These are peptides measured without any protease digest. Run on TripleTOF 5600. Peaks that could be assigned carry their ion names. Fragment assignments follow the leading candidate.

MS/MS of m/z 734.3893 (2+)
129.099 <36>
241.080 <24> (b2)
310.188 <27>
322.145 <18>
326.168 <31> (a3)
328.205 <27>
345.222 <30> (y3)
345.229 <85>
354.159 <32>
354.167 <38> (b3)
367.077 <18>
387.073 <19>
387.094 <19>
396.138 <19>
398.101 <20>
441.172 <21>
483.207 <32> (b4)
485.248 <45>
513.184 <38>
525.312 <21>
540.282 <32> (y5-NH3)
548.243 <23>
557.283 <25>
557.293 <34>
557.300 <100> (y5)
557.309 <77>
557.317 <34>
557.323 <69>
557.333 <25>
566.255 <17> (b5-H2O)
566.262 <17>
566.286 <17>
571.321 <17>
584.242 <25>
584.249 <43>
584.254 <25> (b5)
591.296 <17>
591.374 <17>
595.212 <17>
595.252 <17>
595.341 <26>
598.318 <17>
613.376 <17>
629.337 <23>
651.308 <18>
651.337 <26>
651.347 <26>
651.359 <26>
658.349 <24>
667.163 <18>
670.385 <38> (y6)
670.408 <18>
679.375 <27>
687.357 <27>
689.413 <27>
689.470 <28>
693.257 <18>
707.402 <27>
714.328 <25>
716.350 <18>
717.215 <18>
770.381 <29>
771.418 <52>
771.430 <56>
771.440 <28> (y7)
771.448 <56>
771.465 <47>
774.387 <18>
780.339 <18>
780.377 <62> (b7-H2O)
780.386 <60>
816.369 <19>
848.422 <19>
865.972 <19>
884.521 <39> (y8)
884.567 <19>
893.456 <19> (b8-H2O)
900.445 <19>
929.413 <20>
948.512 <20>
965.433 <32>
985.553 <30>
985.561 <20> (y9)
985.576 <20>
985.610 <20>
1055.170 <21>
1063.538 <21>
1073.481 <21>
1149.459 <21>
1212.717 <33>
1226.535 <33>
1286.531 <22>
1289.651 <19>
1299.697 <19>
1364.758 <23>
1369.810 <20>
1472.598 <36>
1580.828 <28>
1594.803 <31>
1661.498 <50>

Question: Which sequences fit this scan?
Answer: [-17.0265]-QELETITIPDLRG (confident)